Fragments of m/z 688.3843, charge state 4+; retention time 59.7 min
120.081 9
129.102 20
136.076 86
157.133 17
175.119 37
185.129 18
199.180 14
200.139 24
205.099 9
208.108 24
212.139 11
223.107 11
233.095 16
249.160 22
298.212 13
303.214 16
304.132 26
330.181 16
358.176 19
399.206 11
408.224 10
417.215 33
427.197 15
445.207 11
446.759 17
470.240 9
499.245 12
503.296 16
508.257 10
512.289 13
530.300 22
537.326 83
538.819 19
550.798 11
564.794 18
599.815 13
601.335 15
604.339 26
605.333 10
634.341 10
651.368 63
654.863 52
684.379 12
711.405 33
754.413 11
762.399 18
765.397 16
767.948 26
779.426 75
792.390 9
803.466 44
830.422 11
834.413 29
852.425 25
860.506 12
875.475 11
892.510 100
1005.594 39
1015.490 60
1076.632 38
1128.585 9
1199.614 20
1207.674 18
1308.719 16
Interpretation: QPAKPPYSYIALITMAILQNPHKR
Reliability: 99%
Modifications: none
Monoisotopic mass: 2749.5102 Da
Explained intensity: 78%
Backbone bonds with an ion: 13 of 23
Precursor neutral mass: 2749.508 Da
Residues whose order the peaks leave open: Q1-I10, P21-H22
Explained peaks:
120.081 9 none
129.102 20 none
136.076 86 immonium Y
157.133 17 internal-IA-CO
175.119 37 y1
185.129 18 internal-IA
199.180 14 none
200.139 24 internal-AK
205.099 9 internal-TM-CO
208.108 24 b2-H2O
212.139 11 none
223.107 11 none
233.095 16 internal-TM
249.160 22 none
298.212 13 internal-IAL
303.214 16 y2
304.132 26 internal-TMA
330.181 16 none
358.176 19 internal-PPY
399.206 11 none
408.224 10 b4-NH3
417.215 33 internal-ITMA
427.197 15 none
445.207 11 internal-PPYS
446.759 17 y7^2
470.240 9 none
499.245 12 none
503.296 16 y8^2
508.257 10 none
512.289 13 none
530.300 22 none
537.326 83 y4
538.819 19 y9^2
550.798 11 none
564.794 18 b10-NH3^2
599.815 13 b11-H2O^2
601.335 15 none
604.339 26 y10^2
605.333 10 none
634.341 10 y5-NH3
651.368 63 y5
654.863 52 y11^2
684.379 12 none
711.405 33 y12^2
754.413 11 none
762.399 18 y6-NH3
765.397 16 b7-NH3
767.948 26 y13^2
779.426 75 y6
792.390 9 none
803.466 44 y14^2
830.422 11 none
834.413 29 none
852.425 25 b8-NH3
860.506 12 none
875.475 11 none
892.510 100 y7
1005.594 39 y8
1015.490 60 b9-NH3
1076.632 38 y9
1128.585 9 none
1199.614 20 b11-NH3
1207.674 18 y10
1308.719 16 y11

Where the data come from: Sampled organism(s): Homo sapiens. Protein digestion was performed with trypsin. Tandem mass spectra were obtained by HCD.